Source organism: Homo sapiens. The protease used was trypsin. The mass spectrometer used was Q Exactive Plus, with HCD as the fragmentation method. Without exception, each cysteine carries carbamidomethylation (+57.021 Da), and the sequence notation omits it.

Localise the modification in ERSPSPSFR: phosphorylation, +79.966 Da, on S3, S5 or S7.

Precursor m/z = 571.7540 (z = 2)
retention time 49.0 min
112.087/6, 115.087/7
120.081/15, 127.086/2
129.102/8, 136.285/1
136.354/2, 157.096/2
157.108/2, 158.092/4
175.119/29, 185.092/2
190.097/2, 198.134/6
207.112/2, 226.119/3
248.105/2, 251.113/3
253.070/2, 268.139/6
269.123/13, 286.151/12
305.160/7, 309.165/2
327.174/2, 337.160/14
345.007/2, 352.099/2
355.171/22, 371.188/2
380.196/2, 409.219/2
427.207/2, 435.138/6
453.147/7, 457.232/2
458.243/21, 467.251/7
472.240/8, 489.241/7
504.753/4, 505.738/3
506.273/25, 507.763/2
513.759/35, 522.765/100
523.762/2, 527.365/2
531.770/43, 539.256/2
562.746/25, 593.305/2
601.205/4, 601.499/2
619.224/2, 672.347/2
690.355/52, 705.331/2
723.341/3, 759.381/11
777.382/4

The peptide is ERS(ph)PSPSFR; the site is S3. The observation of b3 at 453.147, y5 at 593.305 and y6 at 690.355 is consistent with S3 and inconsistent with S5. The fragment evidence, b3 at 453.147, y4 at 506.273 and y6 at 690.355, agrees with S3 but not with S7.

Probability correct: 0.99
Assignments: 522.765 (prec-H3PO4^2+), 690.355 (y6), 175.119 (y1), 506.273 (y4), 562.746 (prec-H2O^2+), 355.171 (b3-H3PO4), 458.243 (y8-H3PO4^2+), 120.081 (imm(F)), 269.123 (b2-NH3), 286.151 (b2), 759.381 (y7-H3PO4), 305.160 (y2-NH3), 489.241 (y4-NH3), 453.147 (b3), 112.087 (imm(R-NH3)), 268.139 (b2-H2O), 435.138 (b3-H2O), 158.092 (y1-NH3), 723.341 (b7-H3PO4), 593.305 (y5), 157.096 (internal-PS-CO), 672.347 (y6-H2O), 539.256 (b5-H3PO4), 619.224 (b5-H2O), 185.092 (internal-PS), 380.196 (y7-H3PO4^2+), 409.219 (y3), 157.108 (y1-H2O)